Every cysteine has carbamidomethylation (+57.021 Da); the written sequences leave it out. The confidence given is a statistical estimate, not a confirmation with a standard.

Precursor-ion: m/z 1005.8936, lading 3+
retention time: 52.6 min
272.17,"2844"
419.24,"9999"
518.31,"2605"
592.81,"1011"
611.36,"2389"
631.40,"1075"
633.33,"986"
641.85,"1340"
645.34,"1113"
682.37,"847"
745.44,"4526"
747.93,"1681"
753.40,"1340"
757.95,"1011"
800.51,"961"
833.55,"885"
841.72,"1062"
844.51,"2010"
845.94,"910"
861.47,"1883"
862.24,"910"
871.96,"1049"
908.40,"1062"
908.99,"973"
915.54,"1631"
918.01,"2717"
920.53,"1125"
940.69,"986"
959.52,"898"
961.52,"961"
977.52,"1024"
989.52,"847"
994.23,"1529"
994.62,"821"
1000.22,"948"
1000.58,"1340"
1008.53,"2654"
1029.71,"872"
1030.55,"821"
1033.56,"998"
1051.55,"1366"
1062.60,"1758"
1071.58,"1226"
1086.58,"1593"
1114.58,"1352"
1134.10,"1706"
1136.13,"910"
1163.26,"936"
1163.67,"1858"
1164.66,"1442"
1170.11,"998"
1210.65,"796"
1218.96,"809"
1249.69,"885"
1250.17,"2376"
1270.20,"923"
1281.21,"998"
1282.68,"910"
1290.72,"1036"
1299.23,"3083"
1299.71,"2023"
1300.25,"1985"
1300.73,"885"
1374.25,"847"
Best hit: GRVQAVLTSDSPALVGSTITFAVNLVFPR, probability 90%
Molecular formula: C136H223N37O40; Calculated monoisotopic mass: 3014.6553 Da; Error: +1.2 ppm; Intensity explained: 52%; Bond coverage: 13 of 28; Stretches of unproven order: G1-V6, L7-S11, P12-A13, L14-V15, G16-I19, P28-R29
Marked peaks: 272.17 y2; 419.24 y3; 518.31 y4; 611.36 b6; 631.40 y5; 633.33 b13-17^2; 641.85 b13^2; 745.44 y6; 747.93 b15^2; 844.51 y7; 861.47 b18-18^2; 915.54 y8; 918.01 b19-18^2; 977.52 b20^2; 1000.22 prec-17^3; 1062.60 y9; 1086.58 b22^2; 1114.58 b11; 1136.13 b23^2; 1163.67 y10; 1249.69 b25^2; 1282.68 b13; 1290.72 b26-17^2; 1299.23 b26^2

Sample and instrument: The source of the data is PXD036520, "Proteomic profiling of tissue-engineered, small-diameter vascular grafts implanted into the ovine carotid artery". Species of origin: Ovis aries. The proteins underwent trypsin digestion. Acquisition instrument: timsTOF Pro.